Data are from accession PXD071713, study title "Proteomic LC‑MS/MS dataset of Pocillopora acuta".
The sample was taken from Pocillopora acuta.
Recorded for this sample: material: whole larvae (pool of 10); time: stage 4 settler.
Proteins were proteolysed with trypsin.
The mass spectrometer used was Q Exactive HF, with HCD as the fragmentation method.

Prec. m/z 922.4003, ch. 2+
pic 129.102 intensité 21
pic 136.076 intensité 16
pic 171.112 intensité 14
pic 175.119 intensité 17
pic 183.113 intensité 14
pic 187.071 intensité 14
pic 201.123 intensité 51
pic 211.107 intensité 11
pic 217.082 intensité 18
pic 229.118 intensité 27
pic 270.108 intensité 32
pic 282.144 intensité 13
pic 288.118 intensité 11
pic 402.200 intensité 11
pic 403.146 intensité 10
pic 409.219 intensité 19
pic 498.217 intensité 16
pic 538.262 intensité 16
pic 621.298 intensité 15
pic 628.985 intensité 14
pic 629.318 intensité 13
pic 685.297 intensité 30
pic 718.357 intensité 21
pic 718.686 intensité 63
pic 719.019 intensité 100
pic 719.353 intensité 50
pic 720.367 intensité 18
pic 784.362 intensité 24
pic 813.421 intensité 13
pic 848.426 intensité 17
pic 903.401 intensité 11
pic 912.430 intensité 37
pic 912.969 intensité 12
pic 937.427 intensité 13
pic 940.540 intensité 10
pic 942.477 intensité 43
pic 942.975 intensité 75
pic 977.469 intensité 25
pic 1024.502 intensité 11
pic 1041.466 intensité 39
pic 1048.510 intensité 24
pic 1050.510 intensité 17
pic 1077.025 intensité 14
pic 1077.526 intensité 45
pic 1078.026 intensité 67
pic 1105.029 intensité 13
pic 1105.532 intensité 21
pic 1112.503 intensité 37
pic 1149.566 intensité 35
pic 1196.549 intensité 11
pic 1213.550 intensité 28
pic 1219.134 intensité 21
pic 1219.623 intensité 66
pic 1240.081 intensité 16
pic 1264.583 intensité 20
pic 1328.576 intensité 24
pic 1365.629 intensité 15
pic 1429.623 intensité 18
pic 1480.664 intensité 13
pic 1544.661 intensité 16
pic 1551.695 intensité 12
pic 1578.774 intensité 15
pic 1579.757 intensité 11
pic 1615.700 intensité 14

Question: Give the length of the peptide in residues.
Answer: Number of residues: 16.

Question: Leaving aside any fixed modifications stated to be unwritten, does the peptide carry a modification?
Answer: Yes. Modification list: oxidation on M12.

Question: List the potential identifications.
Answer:
1) EVADTDTAEQVM(ox)ESFR, probability 0.99

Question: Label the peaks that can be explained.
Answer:
* 175.119 = y1
* 409.219 = y3
* 538.262 = y4
* 685.297 = y5
* 784.362 = y6
* 912.430 = y7
* 1041.466 = y8
* 1112.503 = y9
* 1213.550 = y10
* 1328.576 = y11
* 1429.623 = y12
* 1544.661 = y13
* 1615.700 = y14
* 229.118 = b2
* 621.298 = y5-CH4SO
* 720.367 = y6-CH4SO
* 848.426 = y7-CH4SO
* 977.469 = y8-CH4SO
* 1048.510 = y9-CH4SO
* 1264.583 = y11-CH4SO
* 1365.629 = y12-CH4SO
* 1551.695 = y14-CH4SO
* 211.107 = b2-H2O
* 282.144 = b3-H2O
* 498.217 = b5-H2O
* 201.123 = a2
* 270.108 = ADT-H2O internal
* 288.118 = ADT internal
* 403.146 = ADTD internal

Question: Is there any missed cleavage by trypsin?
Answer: There are none.

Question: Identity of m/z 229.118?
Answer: m/z 229.118: b2, the first 2 residues (EV), charge 1+.